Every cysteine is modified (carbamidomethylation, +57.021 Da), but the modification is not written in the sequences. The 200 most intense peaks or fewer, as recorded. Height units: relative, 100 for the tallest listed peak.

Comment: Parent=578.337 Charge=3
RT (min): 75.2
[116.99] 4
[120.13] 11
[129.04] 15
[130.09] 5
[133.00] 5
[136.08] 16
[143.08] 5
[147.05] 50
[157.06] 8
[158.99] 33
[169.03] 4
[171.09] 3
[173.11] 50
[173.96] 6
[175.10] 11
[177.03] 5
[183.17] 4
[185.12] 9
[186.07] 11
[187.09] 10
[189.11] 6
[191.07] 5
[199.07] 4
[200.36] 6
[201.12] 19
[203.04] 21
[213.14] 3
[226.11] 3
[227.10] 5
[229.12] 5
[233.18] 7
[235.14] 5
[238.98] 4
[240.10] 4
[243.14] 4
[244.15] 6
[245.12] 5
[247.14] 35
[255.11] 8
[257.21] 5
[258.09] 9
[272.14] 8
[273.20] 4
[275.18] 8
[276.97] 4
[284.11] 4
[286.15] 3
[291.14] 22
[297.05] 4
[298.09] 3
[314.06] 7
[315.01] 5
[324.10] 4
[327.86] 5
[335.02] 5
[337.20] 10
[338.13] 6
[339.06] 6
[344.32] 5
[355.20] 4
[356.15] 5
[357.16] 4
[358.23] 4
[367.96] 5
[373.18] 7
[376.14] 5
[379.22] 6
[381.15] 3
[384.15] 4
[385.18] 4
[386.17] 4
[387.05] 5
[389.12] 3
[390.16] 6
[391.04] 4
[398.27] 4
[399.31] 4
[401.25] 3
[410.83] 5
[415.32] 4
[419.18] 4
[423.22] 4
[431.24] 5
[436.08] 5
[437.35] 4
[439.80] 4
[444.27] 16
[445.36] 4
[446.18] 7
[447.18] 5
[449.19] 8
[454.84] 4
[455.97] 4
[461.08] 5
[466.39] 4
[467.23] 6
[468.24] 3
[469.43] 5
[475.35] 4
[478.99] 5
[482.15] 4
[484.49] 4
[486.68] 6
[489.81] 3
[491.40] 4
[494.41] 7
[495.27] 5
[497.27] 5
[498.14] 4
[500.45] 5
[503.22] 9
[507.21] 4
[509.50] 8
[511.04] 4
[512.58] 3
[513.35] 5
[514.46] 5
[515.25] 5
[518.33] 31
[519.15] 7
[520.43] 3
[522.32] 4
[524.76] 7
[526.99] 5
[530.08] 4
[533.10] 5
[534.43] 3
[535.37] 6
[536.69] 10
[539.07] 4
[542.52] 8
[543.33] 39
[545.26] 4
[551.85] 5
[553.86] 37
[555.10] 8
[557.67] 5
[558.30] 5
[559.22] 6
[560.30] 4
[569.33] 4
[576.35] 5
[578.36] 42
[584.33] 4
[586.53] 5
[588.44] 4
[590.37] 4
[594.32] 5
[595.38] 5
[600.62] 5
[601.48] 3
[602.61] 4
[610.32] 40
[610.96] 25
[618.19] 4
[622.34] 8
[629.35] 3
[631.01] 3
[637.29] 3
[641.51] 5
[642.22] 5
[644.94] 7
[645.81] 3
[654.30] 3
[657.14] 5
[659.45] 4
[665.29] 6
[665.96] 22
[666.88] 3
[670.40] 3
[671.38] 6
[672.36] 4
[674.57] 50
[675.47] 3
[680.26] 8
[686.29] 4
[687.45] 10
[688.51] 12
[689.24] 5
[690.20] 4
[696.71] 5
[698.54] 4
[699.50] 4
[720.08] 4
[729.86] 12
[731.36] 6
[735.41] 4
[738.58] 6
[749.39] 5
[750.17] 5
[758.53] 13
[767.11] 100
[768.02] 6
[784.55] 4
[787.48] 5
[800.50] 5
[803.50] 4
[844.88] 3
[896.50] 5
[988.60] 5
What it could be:
1. SLGQQLAPHLPFLRR 0.99
Modified residues: none; Molecular formula: C79H129N25O19; Calculated monoisotopic mass: 1731.9897 Da; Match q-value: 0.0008; Observed mass: 1731.989 Da; Order not fixed by the main ion series: S1-L2, P8-L10, P11-F12, L13-R14
Labelled peaks:
m/z 120.13: F immonium
m/z 173.11: a2+
m/z 175.10: y1+
m/z 201.12: b2+
m/z 258.09: b3+
m/z 444.27: y3+
m/z 445.36: y3+ isotope
m/z 518.33: y8++
m/z 553.86: y9++
m/z 610.32: y10++
m/z 674.57: y11++
m/z 688.51: y5+
m/z 767.11: y13++

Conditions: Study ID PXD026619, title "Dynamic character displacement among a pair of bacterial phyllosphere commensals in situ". Species in the dataset: Rhizobium sp. Leaf68 and Sphingomonas sp. Leaf257. The protease used was trypsin. The spectra come from Orbitrap Fusion, and fragmentation was by HCD. Expect fragment mass errors of up to 0.5 m/z.